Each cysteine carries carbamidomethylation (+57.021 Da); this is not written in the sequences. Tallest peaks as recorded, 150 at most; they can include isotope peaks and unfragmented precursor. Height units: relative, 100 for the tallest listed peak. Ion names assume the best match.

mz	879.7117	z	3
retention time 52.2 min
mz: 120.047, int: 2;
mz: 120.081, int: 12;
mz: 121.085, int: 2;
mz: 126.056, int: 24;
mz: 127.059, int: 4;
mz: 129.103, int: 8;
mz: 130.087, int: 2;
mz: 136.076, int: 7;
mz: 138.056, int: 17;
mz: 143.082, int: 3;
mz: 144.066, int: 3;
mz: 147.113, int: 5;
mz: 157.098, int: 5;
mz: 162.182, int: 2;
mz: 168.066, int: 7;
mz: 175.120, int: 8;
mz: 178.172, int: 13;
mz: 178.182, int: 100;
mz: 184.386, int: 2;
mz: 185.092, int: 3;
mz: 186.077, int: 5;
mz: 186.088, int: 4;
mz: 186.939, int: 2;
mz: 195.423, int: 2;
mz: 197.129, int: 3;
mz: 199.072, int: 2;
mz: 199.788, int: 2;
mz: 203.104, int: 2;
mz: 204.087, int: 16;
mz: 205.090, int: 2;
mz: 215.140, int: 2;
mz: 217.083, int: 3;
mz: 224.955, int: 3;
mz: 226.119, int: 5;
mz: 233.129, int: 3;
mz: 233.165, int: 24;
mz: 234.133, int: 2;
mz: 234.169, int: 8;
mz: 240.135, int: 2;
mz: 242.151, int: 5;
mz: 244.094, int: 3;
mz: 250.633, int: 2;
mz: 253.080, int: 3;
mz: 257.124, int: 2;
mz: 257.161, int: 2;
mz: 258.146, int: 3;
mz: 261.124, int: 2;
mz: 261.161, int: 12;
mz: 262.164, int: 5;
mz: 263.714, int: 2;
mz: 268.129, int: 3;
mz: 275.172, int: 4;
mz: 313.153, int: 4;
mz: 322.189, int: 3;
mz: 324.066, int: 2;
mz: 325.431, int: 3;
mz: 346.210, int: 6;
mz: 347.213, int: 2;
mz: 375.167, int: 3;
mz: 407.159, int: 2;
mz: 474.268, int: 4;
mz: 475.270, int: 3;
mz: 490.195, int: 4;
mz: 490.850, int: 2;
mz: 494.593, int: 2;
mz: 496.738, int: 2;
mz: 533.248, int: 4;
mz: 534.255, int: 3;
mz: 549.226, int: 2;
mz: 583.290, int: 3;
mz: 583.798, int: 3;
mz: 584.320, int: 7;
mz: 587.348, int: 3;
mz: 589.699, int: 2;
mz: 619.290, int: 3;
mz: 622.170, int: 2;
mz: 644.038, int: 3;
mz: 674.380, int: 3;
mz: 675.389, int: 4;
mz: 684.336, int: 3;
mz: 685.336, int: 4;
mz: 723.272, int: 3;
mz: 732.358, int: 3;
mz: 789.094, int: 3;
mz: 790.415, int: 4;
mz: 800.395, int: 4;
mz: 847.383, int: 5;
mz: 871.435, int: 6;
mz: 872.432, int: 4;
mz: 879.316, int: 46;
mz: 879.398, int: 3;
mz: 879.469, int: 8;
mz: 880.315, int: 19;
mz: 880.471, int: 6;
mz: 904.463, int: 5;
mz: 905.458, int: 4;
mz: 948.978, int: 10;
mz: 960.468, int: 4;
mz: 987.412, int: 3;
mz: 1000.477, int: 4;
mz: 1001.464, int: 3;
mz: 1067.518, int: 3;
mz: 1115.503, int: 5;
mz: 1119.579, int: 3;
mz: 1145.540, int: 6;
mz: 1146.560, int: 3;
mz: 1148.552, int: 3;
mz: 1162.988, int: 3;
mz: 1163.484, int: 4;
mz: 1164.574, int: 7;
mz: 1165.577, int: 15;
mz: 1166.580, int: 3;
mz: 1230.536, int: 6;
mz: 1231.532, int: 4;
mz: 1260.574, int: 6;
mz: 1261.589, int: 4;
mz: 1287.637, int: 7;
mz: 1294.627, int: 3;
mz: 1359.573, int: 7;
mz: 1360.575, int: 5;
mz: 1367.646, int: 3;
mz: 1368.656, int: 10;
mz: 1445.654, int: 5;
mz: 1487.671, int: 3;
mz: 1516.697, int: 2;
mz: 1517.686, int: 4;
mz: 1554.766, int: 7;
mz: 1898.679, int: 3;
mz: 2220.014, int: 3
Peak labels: 120.08 imm(F) | 121.09 imm(F) iso1 | 136.08 imm(Y) | 157.10 a2 | 175.12 y1 | 185.09 b2 | 313.15 b3 | 322.19 y2 | 584.32 y4 | 800.40 y6 | 871.44 y7 | 872.43 y7 iso1 | 1000.48 y8 | 1115.50 y9 | 1162.99 y21²⁺ | 1163.48 y21²⁺ iso1 | 1230.54 y10 | 1231.53 y10 iso1 | 1359.57 y11 | 1360.58 y11 iso1 | 1487.67 y12
Possible identities:
- SPQGSSESTSSDKEDDEATDYVFR (90%)
Monoisotopic mass: 2636.0998 Da

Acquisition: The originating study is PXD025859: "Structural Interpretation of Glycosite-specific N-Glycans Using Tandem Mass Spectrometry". Digestion of the proteins employed trypsin. MS instrument: Orbitrap Fusion Lumos | fragmentation: HCD.